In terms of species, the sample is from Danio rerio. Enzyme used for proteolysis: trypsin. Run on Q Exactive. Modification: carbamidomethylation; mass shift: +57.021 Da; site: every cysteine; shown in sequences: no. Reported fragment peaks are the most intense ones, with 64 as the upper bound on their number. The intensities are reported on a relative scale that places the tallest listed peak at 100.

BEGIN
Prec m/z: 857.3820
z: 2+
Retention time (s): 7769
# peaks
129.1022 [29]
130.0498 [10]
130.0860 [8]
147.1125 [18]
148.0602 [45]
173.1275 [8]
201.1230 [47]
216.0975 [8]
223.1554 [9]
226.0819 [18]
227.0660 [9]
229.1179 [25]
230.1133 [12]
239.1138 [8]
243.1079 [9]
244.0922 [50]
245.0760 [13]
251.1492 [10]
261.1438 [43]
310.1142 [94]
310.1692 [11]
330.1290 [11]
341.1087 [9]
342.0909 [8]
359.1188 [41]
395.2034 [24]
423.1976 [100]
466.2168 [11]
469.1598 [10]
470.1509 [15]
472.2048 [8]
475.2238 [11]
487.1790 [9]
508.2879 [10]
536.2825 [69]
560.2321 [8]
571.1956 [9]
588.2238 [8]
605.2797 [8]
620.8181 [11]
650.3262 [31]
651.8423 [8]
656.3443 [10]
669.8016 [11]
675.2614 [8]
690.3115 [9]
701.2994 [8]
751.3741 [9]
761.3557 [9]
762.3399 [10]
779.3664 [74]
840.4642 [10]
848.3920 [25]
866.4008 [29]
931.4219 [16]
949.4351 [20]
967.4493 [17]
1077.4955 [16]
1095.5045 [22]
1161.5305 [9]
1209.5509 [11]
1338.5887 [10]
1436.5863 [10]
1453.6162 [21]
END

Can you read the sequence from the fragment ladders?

The precursor ion at m/z 857.3820 carries charge 2+, so its neutral mass is 1712.749 Da.

With a proton (1.007) as the starting point, the b ladder from the N-terminus reads:
b ion 310.1142: +309.1069 = residues not identified by this step
b ion 423.1976: +113.0834 = L/I
b ion 536.2825: +113.0849 = L/I
b ion 650.3262: +114.0437 = N
b ion 779.3664: +129.0402 = E
b ion 866.4008: +87.0344 = S
b ion 967.4493: +101.0485 = T
b ion 1095.5045: +128.0552 = Q
b ion 1209.5509: +114.0464 = N
b ion 1338.5887: +129.0378 = E
b ion 1453.6162: +115.0275 = D
Remainder from the last b ion to MH+ minus water: 242.13 = a gap consistent with E + L/I, or K + N

Combined: [309.1069 Da]LLNESTQNED[242.13 Da]. These steps give only the mass of each gap. Mass does not tell L from I, so L stands for either.

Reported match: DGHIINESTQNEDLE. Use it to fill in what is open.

DGH accounts for the 309.1069 gap (calc. 309.107).
LE accounts for the 242.13 gap (calc. 242.127).
The whole peptide comes to 1712.749 Da, against 1712.749 measured.

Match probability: 99%
Matched peaks: y1-H2O = 130.0498, y1 = 148.0602, internal DL-CO = 201.1230, internal NE-CO = 216.0975, internal HI-CO = 223.1554, internal NE-H2O = 226.0819, internal ED-H2O = 227.0660, internal DL = 229.1179, internal TQ = 230.1133, internal QN = 243.1079, internal NE = 244.0922, internal ED = 245.0760, internal HI = 251.1492, y2 = 261.1438, b3 = 310.1142, internal NED-H2O = 341.1087, internal NED = 359.1188, a4 = 395.2034, b4 = 423.1976, internal NEDL = 472.2048, b9-H2O²⁺ = 475.2238, internal QNED = 487.1790, a5 = 508.2879, b5 = 536.2825, b11²⁺ = 605.2797, b6 = 650.3262, b12²⁺ = 669.8016, a7 = 751.3741, b7-H2O = 761.3557, b7-NH3 = 762.3399, b7 = 779.3664, b8 = 866.4008, b9-H2O = 949.4351, b9 = 967.4493, b10-H2O = 1077.4955, b10 = 1095.5045, b11 = 1209.5509, b12 = 1338.5887, b13-NH3 = 1436.5863, b13 = 1453.6162